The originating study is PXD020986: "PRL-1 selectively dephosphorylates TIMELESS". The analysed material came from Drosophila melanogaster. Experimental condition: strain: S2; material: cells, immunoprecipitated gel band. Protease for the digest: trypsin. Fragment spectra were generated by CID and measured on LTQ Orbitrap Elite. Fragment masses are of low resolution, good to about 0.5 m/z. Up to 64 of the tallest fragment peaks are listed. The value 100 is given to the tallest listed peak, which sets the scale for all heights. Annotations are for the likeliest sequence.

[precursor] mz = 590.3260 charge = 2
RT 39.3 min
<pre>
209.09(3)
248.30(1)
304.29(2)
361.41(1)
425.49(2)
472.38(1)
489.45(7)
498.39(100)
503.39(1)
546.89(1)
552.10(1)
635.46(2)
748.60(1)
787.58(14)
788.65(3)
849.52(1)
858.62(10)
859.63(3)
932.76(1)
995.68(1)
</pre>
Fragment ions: {"248.30": "y2", "361.41": "y3", "489.45": "y4", "787.58": "y7", "858.62": "y8", "498.39": "y9++", "304.29": "b3-H2O", "788.65": "y7 iso1", "859.63": "y8 iso1"}
Possible identities:
1. SPHAGQLQLTK [99%]
Modifications: none
Bond coverage: 6 of 10
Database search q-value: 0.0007
Protein match: Protein timeless (tim, P49021)
Organism: Drosophila melanogaster